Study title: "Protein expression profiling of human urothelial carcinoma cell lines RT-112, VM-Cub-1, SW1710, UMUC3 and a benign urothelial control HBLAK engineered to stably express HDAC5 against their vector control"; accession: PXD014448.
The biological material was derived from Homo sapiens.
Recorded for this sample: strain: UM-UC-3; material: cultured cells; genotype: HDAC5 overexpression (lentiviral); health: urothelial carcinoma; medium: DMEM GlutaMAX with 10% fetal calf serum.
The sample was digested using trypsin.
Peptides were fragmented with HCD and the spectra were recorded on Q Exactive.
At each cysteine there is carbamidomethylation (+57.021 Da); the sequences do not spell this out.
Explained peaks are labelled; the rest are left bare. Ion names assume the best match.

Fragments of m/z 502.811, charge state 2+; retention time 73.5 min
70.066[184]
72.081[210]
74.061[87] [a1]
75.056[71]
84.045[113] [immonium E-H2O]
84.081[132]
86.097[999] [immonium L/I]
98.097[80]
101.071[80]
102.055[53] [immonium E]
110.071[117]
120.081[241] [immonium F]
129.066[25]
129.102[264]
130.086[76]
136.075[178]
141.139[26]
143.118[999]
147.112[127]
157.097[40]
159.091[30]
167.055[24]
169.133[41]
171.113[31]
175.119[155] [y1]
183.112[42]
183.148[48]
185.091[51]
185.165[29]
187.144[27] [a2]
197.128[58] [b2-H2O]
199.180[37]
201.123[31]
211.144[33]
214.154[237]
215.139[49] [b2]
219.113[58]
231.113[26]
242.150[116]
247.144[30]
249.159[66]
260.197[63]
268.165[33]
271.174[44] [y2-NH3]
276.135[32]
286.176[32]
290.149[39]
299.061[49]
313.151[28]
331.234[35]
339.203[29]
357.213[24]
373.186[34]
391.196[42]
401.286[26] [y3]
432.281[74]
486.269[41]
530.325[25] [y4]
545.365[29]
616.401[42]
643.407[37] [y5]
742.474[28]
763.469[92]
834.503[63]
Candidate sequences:
- TLFLELIR 60%
- TLIEFLLR 35%
Neutral mass: 1003.607 Da